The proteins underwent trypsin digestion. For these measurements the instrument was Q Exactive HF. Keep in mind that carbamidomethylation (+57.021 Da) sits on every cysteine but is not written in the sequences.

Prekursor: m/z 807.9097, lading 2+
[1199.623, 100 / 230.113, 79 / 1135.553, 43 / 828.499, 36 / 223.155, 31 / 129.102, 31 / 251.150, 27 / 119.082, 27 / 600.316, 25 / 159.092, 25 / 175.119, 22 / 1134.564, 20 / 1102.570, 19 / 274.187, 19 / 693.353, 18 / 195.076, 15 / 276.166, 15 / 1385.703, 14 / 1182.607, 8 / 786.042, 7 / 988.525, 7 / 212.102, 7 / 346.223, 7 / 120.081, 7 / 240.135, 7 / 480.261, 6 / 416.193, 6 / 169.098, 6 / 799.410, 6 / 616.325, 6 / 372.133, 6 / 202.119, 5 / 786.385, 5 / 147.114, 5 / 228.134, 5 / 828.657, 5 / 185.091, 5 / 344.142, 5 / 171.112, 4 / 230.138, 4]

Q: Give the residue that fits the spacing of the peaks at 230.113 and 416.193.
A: Delta = 186.080; match: tryptophan (W) (residue mass 186.079).

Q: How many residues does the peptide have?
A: 13 residues.

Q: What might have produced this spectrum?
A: TQWPNCPSIKEVR [near certain]

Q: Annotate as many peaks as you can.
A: 1199.62 (y10) | 230.11 (b2) | 828.50 (y7) | 600.32 (y10++) | 159.09 (Imm-W) | 175.12 (y1) | 1102.57 (y9) | 274.19 (y2) | 693.35 (y11++) | 1385.70 (y11) | 988.53 (y8) | 212.10 (b2-H2O) | 416.19 (b3) | 372.13 (int(PNC)) | 202.12 (a2) | 185.09 (int(PS))

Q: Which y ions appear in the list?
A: y1, y2, y7, y8, y9, y10 and y11.

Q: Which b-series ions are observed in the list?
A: b2 and b3.